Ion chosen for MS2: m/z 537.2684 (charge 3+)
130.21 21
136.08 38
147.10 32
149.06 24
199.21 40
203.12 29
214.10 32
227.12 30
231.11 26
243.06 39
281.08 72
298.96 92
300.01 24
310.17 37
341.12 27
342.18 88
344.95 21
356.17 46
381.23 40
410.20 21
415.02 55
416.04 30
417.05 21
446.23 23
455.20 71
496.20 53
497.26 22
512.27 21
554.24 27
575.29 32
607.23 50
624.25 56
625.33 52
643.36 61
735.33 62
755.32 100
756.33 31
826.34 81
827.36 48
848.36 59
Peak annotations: 147.10 -> y(1) | 310.17 -> y(2) | 381.23 -> y(3) | 496.20 -> y(4) | 624.25 -> y(5) | 755.32 -> y(6) | 826.34 -> y(7) | 214.10 -> b(2) | 342.18 -> b(3) | 455.20 -> b(4) | 554.24 -> b(5) | 136.08 -> Y immonium | 497.26 -> y(4) M+1 | 756.33 -> y(6) M+1 | 827.36 -> y(7) M+1
Top candidate: VNQLVTEAMQDAYK
Assignment confidence: confident
Formula: C69H112N18O24S; Error: +1.0 ppm; Backbone bonds with an ion: 11 of 13; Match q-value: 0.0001

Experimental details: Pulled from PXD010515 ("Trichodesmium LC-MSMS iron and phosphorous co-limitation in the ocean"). The sample was obtained from Trichodesmium erythraeum IMS101. The proteins had been digested by trypsin. Tandem mass spectra were obtained on Orbitrap Fusion. MS2 resolution: low (0.5 m/z tolerance).